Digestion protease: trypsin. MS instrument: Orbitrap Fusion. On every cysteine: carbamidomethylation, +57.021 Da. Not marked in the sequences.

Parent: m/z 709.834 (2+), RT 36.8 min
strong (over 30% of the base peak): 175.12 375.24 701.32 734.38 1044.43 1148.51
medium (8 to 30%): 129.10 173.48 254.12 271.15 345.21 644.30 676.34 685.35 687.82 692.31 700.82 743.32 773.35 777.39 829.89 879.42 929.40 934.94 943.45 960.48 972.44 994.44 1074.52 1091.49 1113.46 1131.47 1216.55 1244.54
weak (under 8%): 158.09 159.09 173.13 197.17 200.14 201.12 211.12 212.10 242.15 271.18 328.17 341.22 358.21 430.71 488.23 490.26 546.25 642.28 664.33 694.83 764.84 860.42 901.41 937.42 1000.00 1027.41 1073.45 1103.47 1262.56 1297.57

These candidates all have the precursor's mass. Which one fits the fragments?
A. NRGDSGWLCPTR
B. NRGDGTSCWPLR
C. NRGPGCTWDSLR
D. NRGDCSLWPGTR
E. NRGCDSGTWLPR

Choice C, NRGPGCTWDSLR. How many b and y ions match? 8 for A, 8 for B, 18 for C, 7 for D and 7 for E.

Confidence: almost certain
Matched peaks: b(9) (1044.43); y(3) (375.24); y(10) (1148.51); precursor-NH3++ (701.32); y(1) (175.12); y(9) (1091.49); b(2)-NH3 (254.12); a(11) (1216.55); b(2) (271.15); b(10) (1131.47); b(11) (1244.54); precursor-H2O++ (700.82); y(8) (994.44); y(6) (777.39); b(8) (929.40); b(7) (743.32); y(11)-NH3++ (644.30); y(5) (676.34); b(10)-H2O (1113.46); b(9)-NH3 (1027.41); a(8) (901.41); y(1)-NH3 (158.09); y(4) (490.26); y(2)-NH3 (271.18); b(3) (328.17); y(9)++ (546.25); int(GPG) (212.10); y(7) (937.42); y(3)-NH3 (358.21); int(SL-CO) (173.13); int(SL) (201.12); b(6) (642.28); Imm-W (159.09); a(10) (1103.47)